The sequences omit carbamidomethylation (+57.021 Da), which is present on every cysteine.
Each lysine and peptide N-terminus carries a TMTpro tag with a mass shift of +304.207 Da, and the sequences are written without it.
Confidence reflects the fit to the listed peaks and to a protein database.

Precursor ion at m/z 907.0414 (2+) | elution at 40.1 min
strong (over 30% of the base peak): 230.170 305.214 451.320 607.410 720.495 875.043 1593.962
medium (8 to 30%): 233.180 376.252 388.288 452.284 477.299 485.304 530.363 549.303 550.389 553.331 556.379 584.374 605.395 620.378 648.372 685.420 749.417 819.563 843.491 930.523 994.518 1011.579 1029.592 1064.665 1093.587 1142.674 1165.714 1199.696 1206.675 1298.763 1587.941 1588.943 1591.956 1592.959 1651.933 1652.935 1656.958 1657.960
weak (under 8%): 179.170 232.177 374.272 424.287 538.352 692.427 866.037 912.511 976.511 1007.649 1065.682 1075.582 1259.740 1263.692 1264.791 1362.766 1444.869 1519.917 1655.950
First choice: PM[Oxidation]VTGTSVLGVK, confident, 98%
Elemental formula: C68[13C]14H143N15[15N]4O23S | Calculated mass: 1812.0676 Da | Precursor error: +0.4 ppm | Intensity explained: 61% | Backbone bonds with an ion: 9 of 11 | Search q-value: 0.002 | Protein: Proteasome subunit beta type-4 (PSMB4, P28070) | Protein's organism: Homo sapiens
Peak labels: 305.214 [tag ion], 374.272 [a1], 451.320 [y1], 485.304 [b2-CH4SO], 549.303 [b2], 550.389 [y2], 584.374 [b3-CH4SO], 607.410 [y3], 620.378 [a3], 648.372 [b3], 685.420 [b4-CH4SO], 720.495 [y4], 749.417 [b4], 819.563 [y5], 843.491 [b6-CH4SO], 875.043 [parent-CH4SO 2+], 930.523 [b7-CH4SO], 976.511 [b7-H2O], 994.518 [b7], 1007.649 [y7], 1029.592 [b8-CH4SO], 1064.665 [y8], 1075.582 [b8-H2O], 1093.587 [b8], 1142.674 [b9-CH4SO], 1165.714 [y9], 1199.696 [b10-CH4SO], 1206.675 [b9], 1263.692 [b10], 1264.791 [y10], 1298.763 [b11-CH4SO], 1362.766 [b11]

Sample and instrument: Sample origin: Homo sapiens. Digestion protease: trypsin. Setup: Q Exactive HF, HCD.